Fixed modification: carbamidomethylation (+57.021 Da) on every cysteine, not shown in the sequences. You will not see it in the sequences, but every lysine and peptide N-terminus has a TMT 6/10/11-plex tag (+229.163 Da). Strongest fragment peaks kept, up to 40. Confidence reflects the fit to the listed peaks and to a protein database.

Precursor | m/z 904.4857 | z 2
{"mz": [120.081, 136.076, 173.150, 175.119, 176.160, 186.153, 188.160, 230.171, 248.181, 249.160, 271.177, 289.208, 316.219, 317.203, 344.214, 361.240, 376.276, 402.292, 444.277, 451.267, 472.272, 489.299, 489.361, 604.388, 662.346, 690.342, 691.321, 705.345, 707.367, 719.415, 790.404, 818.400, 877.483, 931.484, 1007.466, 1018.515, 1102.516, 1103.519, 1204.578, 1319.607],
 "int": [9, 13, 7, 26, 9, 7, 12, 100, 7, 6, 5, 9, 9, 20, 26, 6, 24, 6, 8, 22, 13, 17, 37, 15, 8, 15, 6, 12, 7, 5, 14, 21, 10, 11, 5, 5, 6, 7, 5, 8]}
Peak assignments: 376.276 y1+ +K | 489.361 y2+ +L | 604.388 y3+ +D | 719.415 y4+ +D | 877.483 y6+ +SA | 344.214 b1+ +N | 472.272 b2+ +Q | 690.342 b3+ +W(+31.99) | 818.400 b4+ +Q | 931.484 b5+ +L | 1018.515 b6+ +S | 1204.578 b8+ +AD | 1319.607 b9+ +D | 316.219 a1+ | 444.277 a2+ | 662.346 a3+ | 790.404 a4+ | 230.171 tag ion
Rank 1: NQW(+31.99)QLSADDLK [highly likely, 90%]
Modifications: dioxidation on W3 | Molecular formula: C73[13C]8H128N18[15N]2O26 | Calculated mass: 1806.9518 Da | Precursor mass error: +2.8 ppm | Matched intensity: 60% | Cleavages seen: 10 of 10 | Source protein: 2',3'-cyclic-nucleotide 3'-phosphodiesterase (Cnp, P16330) | Residues: 164-174 | Order not shown by the fragments: none

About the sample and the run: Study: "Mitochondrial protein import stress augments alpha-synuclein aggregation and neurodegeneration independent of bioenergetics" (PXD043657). Species of origin: Mus musculus. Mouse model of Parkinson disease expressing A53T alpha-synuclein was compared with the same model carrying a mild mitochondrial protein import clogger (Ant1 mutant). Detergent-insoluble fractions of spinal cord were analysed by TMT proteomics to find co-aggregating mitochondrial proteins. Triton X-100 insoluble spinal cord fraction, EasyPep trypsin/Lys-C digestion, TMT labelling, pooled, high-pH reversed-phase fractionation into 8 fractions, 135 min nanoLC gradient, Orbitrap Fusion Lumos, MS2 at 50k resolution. Experimental condition: material: spinal cord, Triton X-100 insoluble fraction; extract: 0.5% Triton X-100 insoluble fraction. Cleavage enzyme: trypsin. The peptides were measured on Orbitrap Fusion Lumos.